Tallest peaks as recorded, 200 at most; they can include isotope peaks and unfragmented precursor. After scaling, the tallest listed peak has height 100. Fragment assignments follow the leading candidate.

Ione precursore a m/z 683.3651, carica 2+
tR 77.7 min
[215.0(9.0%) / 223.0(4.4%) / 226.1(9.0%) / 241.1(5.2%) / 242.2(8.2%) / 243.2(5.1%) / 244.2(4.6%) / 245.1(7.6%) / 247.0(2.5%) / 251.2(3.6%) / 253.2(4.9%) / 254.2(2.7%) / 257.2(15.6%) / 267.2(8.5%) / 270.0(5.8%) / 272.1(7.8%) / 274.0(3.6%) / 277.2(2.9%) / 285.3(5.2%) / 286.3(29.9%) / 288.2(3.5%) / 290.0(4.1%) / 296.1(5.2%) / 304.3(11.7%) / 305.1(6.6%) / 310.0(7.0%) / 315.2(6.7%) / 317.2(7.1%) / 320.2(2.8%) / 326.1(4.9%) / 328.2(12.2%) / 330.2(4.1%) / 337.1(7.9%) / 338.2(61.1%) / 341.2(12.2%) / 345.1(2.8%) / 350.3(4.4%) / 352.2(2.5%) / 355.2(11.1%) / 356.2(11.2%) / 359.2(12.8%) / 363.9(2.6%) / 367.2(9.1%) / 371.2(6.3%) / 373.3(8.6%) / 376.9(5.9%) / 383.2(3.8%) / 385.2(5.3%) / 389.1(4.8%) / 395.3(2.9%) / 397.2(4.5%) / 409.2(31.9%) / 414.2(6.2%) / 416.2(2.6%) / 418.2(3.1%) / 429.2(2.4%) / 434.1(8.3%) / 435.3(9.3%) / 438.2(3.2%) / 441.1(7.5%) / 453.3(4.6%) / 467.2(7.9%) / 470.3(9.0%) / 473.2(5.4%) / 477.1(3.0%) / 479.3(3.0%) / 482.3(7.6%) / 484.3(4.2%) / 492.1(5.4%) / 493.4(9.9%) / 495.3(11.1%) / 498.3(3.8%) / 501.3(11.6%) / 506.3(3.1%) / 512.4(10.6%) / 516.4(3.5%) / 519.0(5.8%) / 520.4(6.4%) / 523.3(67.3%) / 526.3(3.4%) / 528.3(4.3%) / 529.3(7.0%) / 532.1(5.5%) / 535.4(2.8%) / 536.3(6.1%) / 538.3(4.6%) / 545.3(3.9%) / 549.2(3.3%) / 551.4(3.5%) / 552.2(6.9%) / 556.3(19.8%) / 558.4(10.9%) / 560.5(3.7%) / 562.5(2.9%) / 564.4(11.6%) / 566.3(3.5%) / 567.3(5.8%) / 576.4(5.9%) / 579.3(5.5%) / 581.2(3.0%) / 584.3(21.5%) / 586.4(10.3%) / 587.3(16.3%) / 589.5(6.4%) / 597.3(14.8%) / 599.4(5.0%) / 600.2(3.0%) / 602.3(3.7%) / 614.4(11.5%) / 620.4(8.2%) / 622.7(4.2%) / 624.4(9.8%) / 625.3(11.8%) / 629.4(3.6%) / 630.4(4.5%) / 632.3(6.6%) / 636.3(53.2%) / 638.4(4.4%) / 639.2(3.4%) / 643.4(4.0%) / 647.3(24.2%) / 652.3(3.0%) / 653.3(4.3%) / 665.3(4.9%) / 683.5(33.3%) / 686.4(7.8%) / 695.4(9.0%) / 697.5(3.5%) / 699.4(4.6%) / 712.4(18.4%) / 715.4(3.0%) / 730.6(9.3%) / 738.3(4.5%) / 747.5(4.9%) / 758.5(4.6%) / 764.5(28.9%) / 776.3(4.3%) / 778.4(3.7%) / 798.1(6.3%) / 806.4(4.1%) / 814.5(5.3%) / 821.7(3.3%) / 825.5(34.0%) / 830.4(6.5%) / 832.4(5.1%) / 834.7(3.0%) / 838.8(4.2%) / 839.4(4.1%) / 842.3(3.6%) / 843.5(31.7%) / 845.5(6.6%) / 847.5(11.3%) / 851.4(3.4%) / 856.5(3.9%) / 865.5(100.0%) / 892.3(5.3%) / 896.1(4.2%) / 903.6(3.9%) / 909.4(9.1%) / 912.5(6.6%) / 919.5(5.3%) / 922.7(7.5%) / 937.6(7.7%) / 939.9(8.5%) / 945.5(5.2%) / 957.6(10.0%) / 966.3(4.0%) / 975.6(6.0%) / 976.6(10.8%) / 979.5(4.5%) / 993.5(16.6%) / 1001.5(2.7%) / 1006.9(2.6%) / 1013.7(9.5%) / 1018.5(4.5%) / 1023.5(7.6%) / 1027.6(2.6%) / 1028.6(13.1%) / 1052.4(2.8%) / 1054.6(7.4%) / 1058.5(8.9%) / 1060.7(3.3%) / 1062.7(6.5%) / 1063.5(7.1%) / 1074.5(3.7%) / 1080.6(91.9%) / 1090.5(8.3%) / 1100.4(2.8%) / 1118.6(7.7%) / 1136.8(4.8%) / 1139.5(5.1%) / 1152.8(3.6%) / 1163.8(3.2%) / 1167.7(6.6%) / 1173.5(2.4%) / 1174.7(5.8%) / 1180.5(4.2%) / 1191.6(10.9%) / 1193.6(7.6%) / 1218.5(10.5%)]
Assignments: 286.3 = b_3; 338.2 = y_2; 355.2 = b_4-H2O; 373.3 = b_4; 409.2 = y_3; 484.3 = b_5-NH3; 501.3 = b_5; 523.3 = y_4; 584.3 = b_6-H2O; 602.3 = b_6; 636.3 = y_5; 712.4 = b_7-H2O; 764.5 = y_6; 825.5 = b_8-H2O; 843.5 = b_8; 847.5 = y_7-H2O; 865.5 = y_7; 957.6 = b_9; 975.6 = y_8-H2O; 976.6 = y_8-NH3; 993.5 = y_8; 1028.6 = b_10; 1080.6 = y_9; 1191.6 = b_11; 1193.6 = y_10
Putative peptide: TAISQTQINAYR
How sure: 99%
Runners-up: -
PTMs: none | Monoisotopic mass: 1364.7048 Da | Precursor mass error: +7.9 ppm | Backbone bonds with an ion: 10 of 11 | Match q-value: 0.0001

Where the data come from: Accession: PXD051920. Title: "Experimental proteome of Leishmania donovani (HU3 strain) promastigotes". The biological material was derived from Leishmania donovani. Conditions of this sample: strain: HU3; material: promastigote cells; time: mid-logarithmic growth phase; medium: RPMI with 10% fetal bovine serum and hemin. Proteins were proteolysed with trypsin. Data were collected on LTQ Orbitrap Velos. The fragment scans are low resolution (about ±0.5 m/z).